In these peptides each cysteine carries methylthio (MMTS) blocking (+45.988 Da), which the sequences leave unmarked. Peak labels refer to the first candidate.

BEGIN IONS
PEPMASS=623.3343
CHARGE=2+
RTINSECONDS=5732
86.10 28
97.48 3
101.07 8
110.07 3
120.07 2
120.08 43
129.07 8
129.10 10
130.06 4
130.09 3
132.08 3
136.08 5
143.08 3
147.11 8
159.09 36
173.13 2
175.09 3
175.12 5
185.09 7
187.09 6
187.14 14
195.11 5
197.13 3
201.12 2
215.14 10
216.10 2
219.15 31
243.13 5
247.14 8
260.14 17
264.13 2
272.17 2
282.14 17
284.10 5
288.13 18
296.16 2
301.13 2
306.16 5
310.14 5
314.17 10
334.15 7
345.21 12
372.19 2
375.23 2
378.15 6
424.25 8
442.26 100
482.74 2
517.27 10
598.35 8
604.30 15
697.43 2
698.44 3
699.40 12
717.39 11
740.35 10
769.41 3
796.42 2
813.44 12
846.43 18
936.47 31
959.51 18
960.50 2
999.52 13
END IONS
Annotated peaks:
| m/z | ion |
|---|---|
| 120.08 | Imm-F |
| 129.10 | y1-H2O+ |
| 130.09 | y1-NH3+ |
| 147.11 | y1+ |
| 159.09 | Imm-W |
| 195.11 | int(PP) |
| 197.13 | int(VP) |
| 216.10 | int(NT) |
| 219.15 | a2+ |
| 247.14 | b2+ |
| 296.16 | int(PPT) |
| 301.13 | int(WN) |
| 306.16 | int(FW-CO) |
| 334.15 | int(FW) |
| 345.21 | y3+ |
| 372.19 | int(NTGV) |
| 424.25 | y4-H2O+ |
| 442.26 | y4+ |
| 598.35 | y6+ |
| 699.40 | y7+ |
| 796.42 | y8-NH3+ |
| 813.44 | y8+ |
| 999.52 | y9+ |
Best candidate: VFWNTGVPPTK - 99%
Modified residues: none
Chemical formula: C60H88N14O15
Calculated mass: 1244.6554 Da
Precursor mass error: -1.1 ppm
Backbone bonds with an ion: 7 of 10
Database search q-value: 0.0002
Protein: Protein ECM21 (ECM21, P38167)
Taxon: Saccharomyces cerevisiae
Measured neutral mass: 1244.654 Da
Order not shown by the fragments: V1-F2, G6-V7, P9-T10

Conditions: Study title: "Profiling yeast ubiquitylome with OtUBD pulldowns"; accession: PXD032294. The sample was prepared from Saccharomyces cerevisiae. The sample: material: whole cell lysate, affinity pulldown eluate; medium: YPD; time: mid-exponential phase. Digestion of the proteins employed trypsin. What were the spectra measured on? Q Exactive.